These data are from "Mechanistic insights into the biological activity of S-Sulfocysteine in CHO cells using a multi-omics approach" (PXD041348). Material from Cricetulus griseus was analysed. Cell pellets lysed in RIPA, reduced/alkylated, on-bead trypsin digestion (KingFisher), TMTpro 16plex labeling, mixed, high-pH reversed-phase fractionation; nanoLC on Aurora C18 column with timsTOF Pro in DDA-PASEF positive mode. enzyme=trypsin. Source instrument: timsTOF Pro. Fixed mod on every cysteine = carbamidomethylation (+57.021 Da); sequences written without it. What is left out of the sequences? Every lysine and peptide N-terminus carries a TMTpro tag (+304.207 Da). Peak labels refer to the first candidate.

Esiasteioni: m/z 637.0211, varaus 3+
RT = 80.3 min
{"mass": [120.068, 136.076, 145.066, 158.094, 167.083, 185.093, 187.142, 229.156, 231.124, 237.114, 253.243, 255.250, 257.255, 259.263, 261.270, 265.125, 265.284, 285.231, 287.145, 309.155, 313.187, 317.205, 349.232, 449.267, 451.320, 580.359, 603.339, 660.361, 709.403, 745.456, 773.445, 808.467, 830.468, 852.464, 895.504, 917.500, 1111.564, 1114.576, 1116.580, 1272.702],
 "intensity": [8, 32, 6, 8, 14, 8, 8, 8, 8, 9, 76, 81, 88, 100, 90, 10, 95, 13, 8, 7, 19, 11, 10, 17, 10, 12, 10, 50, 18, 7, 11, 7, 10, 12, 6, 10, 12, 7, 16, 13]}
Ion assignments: b2 = 449.267, y1 = 451.320, y2 = 580.359, b4 = 603.339, b5 = 660.361, y3 = 709.403, a6 = 745.456, b6 = 773.445, y4 = 808.467, b7 = 830.468, y5 = 895.504, b8 = 917.500
Best match: GSPGGLGSPSVEEK (secure, 99%)
Modifications: only the fixed ones; Calculated monoisotopic mass: 1908.0450 Da; Matched intensity: 18%